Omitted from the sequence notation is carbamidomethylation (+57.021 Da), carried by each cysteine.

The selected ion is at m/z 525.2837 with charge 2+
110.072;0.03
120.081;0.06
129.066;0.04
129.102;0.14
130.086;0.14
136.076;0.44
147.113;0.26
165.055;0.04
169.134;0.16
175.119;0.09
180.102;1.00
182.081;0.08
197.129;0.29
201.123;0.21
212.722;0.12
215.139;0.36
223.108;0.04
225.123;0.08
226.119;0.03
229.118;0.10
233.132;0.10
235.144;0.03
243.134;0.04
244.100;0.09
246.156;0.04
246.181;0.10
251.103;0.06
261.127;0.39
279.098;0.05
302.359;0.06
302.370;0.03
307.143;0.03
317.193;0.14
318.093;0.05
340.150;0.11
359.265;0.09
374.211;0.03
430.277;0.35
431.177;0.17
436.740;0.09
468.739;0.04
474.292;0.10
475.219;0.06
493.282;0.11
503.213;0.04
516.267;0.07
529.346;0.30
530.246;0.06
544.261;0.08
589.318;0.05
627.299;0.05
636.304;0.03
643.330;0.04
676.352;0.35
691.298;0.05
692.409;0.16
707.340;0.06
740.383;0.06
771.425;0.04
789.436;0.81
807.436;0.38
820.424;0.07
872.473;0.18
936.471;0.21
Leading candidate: IM[Oxidation]LSDDLVK (confident)
Precursor error: +5.1 ppm
Explained intensity: 43%
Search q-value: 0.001
Observed mass: 1048.553 Da
Residues the ladder does not order: none
Assignments:
* 129.10 = y1-H2O
* 130.09 = y1-NH3
* 147.11 = y1
* 197.13 = b2-CH4SO
* 233.13 = a2
* 246.18 = y2
* 261.13 = b2
* 318.09 = SDD internal
* 359.27 = y3
* 374.21 = b3
* 431.18 = LSDD internal
* 436.74 = y8-CH4SO 2+
* 468.74 = y8 2+
* 474.29 = y4
* 493.28 = p-CH4SO 2+
* 589.32 = y5
* 627.30 = b6-CH4SO
* 676.35 = y6
* 691.30 = b6
* 740.38 = b7-CH4SO
* 771.43 = y7-H2O
* 789.44 = y7
* 872.47 = y8-CH4SO
* 936.47 = y8

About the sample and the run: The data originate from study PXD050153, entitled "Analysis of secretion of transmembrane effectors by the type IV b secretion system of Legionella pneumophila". Taxon: Legionella pneumophila. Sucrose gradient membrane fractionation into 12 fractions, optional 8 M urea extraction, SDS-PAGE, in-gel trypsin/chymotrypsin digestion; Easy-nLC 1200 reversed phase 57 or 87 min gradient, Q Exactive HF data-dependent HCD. Digestion protease: trypsin. Ions fragmented via HCD.